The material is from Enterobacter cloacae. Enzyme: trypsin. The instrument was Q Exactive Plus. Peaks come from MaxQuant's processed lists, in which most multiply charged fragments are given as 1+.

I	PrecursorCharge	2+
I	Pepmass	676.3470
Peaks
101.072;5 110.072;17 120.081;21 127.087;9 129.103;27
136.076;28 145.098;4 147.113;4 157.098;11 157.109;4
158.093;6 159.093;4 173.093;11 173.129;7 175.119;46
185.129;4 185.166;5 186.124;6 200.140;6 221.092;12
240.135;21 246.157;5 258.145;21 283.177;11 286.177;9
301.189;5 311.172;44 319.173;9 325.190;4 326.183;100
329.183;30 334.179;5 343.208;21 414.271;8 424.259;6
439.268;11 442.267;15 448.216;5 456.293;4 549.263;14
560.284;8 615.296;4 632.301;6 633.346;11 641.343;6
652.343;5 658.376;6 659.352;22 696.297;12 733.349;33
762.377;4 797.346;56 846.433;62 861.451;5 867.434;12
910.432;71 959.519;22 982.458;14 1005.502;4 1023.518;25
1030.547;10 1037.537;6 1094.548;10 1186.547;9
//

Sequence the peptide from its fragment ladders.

Taking the precursor at m/z 676.3470 with its charge of 2+, we get a neutral mass of 1350.679 Da.

y series, C-terminal residue first, counted from water plus a proton (19.018):
y1 175.119: +156.101 = R
y3 319.173: +144.054 = a gap that fits G + S (order open)
y4 448.216: +129.043 = E
y5 549.263: +101.047 = T
y6 696.297: +147.034 = M(+15.99)
y7 797.346: +101.049 = T
y8 910.432: +113.086 = L/I
y9 1023.518: +113.086 = L/I
y10 1094.548: +71.030 = A
Going from the last y ion to the whole peptide (MH+): 257.14 = a gap that fits E + K, or R + T (order open)

b series, read from the N-terminus, beginning at a proton (1.007):
b 157.098: +156.091 = a gap that fits R, or G + V (order open)
b 258.145: +101.047 = T
b 329.183: +71.038 = A
b 442.267: +113.084 = L/I

That gives <156.091>TALLTM(+15.99)TE<144.054>R; these steps do not settle the rest. L = Leu or Ile.

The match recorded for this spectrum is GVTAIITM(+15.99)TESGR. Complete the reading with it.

GV weighs 156.090, for the gap of 156.091.
SG weighs 144.053, for the gap of 144.054.
Total: 1350.681 Da calculated, 1350.679 Da from the precursor.

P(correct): 0.99
Identified fragments: y8 910.43, y8-CH4SO 846.43, y7 797.35, y1 175.12, b4-H2O 311.17, y7-CH4SO 733.35, b4 329.18, a2 129.10, y9 1023.52, y9-CH4SO 959.52, b3-H2O 240.14, b3 258.15, b5 442.27, y5 549.26, y6 696.30, b2 157.10, internal-TA 173.09, y10 1094.55, internal-TAI 286.18, y3 319.17, a5 414.27, y6-CH4SO 632.30, b5-H2O 424.26, y1-NH3 158.09, y4 448.22, a4 301.19, internal-AI 185.13, internal-TA-CO 145.10, y9-H2O 1005.50, y1-H2O 157.11